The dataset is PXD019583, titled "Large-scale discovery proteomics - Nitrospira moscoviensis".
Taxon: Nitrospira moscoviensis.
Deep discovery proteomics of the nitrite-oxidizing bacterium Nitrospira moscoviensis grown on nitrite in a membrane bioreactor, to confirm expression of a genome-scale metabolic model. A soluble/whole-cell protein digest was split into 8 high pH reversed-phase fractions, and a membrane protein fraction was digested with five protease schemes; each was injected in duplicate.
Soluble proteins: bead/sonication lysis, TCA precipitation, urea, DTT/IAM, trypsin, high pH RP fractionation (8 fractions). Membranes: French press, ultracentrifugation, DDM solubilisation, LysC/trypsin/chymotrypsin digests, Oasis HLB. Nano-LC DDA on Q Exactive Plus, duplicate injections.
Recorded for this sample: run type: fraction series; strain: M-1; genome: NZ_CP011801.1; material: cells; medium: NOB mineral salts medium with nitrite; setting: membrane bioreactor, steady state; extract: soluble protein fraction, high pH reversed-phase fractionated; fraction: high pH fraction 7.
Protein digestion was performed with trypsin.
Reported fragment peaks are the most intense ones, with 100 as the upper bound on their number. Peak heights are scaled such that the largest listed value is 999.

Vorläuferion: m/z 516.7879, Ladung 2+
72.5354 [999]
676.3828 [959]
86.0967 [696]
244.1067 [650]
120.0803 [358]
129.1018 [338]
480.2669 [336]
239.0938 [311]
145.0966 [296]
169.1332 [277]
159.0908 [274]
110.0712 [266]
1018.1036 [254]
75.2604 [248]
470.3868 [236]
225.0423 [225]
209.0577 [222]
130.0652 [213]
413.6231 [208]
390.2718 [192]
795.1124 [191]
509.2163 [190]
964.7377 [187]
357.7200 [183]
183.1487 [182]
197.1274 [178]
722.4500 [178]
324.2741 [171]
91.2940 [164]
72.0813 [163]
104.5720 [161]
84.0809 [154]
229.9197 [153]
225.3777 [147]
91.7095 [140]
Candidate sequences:
#1 WGLPVPAHR [highly likely]
PTMs: none; Formula: C49H73N15O10; Precursor mass error: -5.1 ppm; Share of listed intensity explained: 33%; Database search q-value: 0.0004; From protein: DNA ligase (ligA, A0A0K2GCN1); Location: 283-291; Species: Nitrospira moscoviensis; Measured neutral mass: 1031.561 Da; Stretches of unproven order: W1-G2, P4-V5, P6-R9
Marked peaks: y4 (480.27), y6 (676.38), b2 (244.11), imm V (72.08), imm L/I (86.10), imm H (110.07), imm W (159.09)